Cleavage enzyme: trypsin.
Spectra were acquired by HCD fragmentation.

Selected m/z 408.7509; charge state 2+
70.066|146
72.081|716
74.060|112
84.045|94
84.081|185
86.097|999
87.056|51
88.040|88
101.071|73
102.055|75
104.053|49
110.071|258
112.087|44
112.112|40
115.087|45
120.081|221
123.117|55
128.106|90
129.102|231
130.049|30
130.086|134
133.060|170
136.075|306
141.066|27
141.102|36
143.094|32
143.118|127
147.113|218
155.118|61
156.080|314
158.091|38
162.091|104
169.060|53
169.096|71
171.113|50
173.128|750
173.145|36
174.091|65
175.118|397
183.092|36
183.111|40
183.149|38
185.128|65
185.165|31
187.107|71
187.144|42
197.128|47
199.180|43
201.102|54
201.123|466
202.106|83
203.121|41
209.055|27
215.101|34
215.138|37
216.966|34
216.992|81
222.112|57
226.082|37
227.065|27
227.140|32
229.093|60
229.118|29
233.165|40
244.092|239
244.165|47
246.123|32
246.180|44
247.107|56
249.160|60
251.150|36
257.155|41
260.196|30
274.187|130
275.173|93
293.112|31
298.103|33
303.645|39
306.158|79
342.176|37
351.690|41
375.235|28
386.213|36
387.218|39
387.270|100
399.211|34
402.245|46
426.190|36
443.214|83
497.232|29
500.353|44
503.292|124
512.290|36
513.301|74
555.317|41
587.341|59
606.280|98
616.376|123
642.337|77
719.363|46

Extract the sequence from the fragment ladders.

The 2+ precursor ion, m/z 408.7509, has neutral mass 815.487 Da.

y ladder from the C-terminus, baseline water + proton = 19.018:
y1 175.118: +156.100 = R
y2 274.187: +99.069 = V
y3 402.245: +128.058 = Q
y4 503.292: +101.047 = T
y5 616.376: +113.084 = L/I
End of the y ladder to MH+: 200.12 = possibly L/I + S, or T + V

Result: (200.12 Da)LTQVR, incomplete where a mass is shown. L stands for leucine or isoleucine, which have the same mass.

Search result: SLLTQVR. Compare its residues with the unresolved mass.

- SL: calculated 200.116, observed 200.12
Calculated mass 815.487 Da; observed 815.487 Da.

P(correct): 98%
Interpreted peaks:
175.12,y1
274.19,y2
402.25,y3
503.29,y4
616.38,y5
201.12,b2
158.09,y1-NH3
183.11,b2-H2O
173.13,a2
72.08,Imm-V
74.06,Imm-T
84.05,Imm-Q-NH3
86.10,Imm-L/I
101.07,Imm-Q
112.09,Imm-R-NH3